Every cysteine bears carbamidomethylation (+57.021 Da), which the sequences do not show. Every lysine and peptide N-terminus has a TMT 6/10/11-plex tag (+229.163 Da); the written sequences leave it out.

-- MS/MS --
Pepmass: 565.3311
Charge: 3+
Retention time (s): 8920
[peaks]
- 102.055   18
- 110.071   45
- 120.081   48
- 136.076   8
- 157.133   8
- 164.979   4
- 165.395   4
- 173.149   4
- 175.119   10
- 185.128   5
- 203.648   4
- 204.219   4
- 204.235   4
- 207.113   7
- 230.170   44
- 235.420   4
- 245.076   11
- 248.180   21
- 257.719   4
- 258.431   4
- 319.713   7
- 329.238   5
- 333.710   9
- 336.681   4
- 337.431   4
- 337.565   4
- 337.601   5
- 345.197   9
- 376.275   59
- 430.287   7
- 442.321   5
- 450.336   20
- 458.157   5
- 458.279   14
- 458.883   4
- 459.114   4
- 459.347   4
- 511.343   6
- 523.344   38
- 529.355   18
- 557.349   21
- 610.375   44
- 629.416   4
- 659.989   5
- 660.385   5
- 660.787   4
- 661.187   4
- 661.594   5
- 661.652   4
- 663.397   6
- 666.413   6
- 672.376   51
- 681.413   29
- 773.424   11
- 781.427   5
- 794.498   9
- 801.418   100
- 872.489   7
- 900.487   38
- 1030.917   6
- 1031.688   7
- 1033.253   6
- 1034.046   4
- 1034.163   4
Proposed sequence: DLVDEVLASFK (prob. 99%)
Mods: only the fixed ones | Monoisotopic mass: 1692.9704 Da | Precursor mass error: +0.6 ppm | Share of listed intensity explained: 68% | Cleavages seen: 10 of 10 | Order taken from the database: none
Fragment annotation: 376.275 [y1], 523.344 [y2], 610.375 [y3], 681.413 [y4], 794.498 [y5], 345.197 [b1], 458.279 [b2], 557.349 [b3], 672.376 [b4], 801.418 [b5], 900.487 [b6], 663.397 [y4-H2O], 430.287 [a2], 529.355 [a3], 773.424 [a5], 872.489 [a6], 157.133 [internal-LA-CO], 185.128 [internal-LA], 245.076 [internal-DE], 102.055 [imm(E)], 120.081 [imm(F)], 230.170 [tag ion]

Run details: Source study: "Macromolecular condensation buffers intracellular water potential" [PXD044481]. The sample was taken from Mus musculus. The sample: material: primary lung fibroblasts; tmt channels: control, hypoosmotic, hyperosmotic, low temperature, high temperature (duplicates) mixed in one run. Digested with trypsin. Fragmentation by HCD; spectra measured on Q Exactive.